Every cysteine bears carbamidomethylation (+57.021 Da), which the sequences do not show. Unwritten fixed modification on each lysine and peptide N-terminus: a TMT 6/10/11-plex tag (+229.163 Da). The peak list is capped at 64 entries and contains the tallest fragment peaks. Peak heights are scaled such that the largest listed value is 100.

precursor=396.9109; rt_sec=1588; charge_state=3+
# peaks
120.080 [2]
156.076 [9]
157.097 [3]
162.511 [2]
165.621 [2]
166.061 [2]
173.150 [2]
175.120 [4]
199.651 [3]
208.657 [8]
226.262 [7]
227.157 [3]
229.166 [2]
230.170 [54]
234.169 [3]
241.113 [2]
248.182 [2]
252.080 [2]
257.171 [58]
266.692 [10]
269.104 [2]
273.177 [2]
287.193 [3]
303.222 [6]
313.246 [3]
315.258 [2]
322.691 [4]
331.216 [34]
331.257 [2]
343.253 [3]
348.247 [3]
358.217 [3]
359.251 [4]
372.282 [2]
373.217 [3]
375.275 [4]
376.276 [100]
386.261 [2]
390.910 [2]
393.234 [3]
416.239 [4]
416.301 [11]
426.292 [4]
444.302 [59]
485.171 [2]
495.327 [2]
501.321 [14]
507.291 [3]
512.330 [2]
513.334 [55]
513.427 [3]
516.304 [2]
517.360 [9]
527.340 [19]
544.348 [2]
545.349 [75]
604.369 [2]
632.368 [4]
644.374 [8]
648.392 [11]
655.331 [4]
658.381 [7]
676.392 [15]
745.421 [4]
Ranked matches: {"TLTALGLDR": "tentative, 60%", "something unlisted": "tentative, 40%"}
Annotated peaks: [(175.12, "y1"), (230.17, "whole tag"), (303.22, "a1"), (322.69, "y6 2+"), (331.22, "b1"), (373.22, "y7 2+"), (390.91, "p-H2O 3+"), (426.29, "b2-H2O"), (444.30, "b2"), (517.36, "a3"), (527.34, "b3-H2O"), (545.35, "b3"), (644.37, "y6"), (745.42, "y7")]

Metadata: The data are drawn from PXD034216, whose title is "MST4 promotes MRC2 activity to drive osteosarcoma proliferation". The material is from Homo sapiens. Experimental condition: strain: SaOS-2; material: osteosarcoma cells; tmt mix: MST4 overexpression and empty vector control, three replicates each. The digestion used trypsin. The instrument was Orbitrap Fusion, and the fragmentation method was HCD.